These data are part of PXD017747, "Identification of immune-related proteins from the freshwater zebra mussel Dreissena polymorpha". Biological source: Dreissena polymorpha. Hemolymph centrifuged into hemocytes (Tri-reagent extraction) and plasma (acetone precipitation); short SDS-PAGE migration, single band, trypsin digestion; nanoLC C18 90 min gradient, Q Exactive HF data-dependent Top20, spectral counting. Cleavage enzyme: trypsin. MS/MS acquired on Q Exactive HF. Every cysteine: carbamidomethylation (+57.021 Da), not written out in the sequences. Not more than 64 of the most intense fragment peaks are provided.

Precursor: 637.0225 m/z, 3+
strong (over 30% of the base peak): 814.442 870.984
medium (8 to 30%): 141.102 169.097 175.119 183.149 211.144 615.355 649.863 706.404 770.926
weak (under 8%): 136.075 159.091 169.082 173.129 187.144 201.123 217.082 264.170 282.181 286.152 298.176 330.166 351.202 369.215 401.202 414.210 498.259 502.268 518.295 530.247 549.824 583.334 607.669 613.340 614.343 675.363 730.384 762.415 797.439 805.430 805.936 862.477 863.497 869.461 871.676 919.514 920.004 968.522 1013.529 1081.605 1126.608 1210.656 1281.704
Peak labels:
  175.12 y1 +R
  615.36 y5
  730.38 y6 +D
  549.82 y9++ +IVR
  614.34 y10++ +E
  649.86 y11++ +A
  706.40 y12++ +L
  770.93 y13++ +E
  814.44 y14++ +S
  870.98 y15++ +I
  919.51 y16++ +P
  613.34 y16+++
  169.10 b2 +AP
  282.18 b3 +I
  369.22 b4 +S
  498.26 b5 +E
  286.15 y2-NH3
  414.21 y3-NH3
  869.46 y7-NH3
  968.52 y8-NH3
  1081.61 y9-NH3
  1210.66 y10-NH3
  762.42 y13-NH3++
  805.43 y14-H2O++
  805.94 y14-NH3++
  862.48 y15-NH3++
  264.17 b3-H2O
  351.20 b4-H2O
  141.10 a2
  173.13 internal IS-CO
  183.15 internal PI-CO
  201.12 internal IS
  211.14 internal PI
  217.08 internal SE
  298.18 internal PIS
  330.17 internal ISE
  401.20 internal SELA
Best candidate: APISELAEIVRDLAQQR
Probability correct: 99%
Alternative assignments: none
Modified residues: none; Backbone bonds with an ion: 11 of 16; Stretches of unproven order: I9-R11, L13-Q16